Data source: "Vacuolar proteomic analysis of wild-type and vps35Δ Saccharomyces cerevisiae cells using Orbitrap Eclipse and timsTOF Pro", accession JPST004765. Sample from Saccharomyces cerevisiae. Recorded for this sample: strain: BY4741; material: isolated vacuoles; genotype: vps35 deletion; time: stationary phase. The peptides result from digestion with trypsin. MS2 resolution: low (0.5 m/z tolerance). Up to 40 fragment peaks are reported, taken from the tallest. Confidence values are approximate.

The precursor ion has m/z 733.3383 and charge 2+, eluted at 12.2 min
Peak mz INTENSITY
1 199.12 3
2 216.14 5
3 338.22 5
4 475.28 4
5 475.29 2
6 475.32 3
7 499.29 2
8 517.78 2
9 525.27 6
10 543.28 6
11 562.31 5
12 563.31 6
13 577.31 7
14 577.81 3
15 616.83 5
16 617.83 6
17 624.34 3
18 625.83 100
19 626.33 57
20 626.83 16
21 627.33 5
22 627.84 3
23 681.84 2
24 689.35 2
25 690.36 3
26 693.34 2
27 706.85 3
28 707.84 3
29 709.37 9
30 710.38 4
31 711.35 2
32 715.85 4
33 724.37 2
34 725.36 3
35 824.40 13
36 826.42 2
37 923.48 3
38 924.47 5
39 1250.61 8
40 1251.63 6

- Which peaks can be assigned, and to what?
  338.22: y2; 475.28: y3; 562.31: y4; 709.37: y5; 824.40: y6; 923.48: y7; 577.31: y9++; 1250.61: y10; 625.83: y10++; 216.14: b2; 543.28: b5; 517.78: y8-H2O++; 616.83: y10-H2O++; 199.12: b2-NH3; 525.27: b5-H2O; 624.34: b6-H2O; 724.37: parent-H2O++; 710.38: y5 isotope; 1251.63: y10 isotope

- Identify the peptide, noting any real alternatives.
  SQPTEVDFSHYR - 0.99

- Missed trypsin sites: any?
  None present.

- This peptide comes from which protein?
  ATP synthase subunit d, mitochondrial (ATP7, P30902), residues 49 to 60.